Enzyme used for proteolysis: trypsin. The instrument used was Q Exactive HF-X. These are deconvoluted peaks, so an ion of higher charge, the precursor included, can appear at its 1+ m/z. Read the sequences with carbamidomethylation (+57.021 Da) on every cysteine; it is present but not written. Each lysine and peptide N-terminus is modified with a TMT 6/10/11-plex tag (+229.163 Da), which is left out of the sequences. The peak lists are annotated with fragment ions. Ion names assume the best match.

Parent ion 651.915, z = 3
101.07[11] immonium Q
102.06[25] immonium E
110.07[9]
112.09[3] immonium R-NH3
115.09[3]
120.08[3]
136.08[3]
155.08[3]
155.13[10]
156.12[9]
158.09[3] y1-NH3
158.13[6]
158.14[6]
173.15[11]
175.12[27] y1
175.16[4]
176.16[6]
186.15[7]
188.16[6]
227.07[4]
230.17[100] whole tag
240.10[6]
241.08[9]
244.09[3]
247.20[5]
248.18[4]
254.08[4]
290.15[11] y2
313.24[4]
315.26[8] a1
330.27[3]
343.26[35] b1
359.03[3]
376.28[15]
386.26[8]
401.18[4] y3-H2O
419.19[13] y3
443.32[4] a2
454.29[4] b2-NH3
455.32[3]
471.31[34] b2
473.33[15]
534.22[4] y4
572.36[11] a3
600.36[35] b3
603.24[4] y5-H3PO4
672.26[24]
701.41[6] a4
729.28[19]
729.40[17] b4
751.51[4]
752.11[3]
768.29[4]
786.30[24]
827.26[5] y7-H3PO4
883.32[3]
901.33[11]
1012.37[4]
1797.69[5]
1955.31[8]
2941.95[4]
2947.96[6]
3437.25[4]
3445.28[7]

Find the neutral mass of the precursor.
Using (m/z − 1.00728) × 3, the mass is 1952.723 Da.

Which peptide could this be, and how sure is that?
LQEEQDGGS(+79.97)S(+79.97)DEDR
Match probability: 99%

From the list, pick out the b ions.
b1, b2, b3 and b4.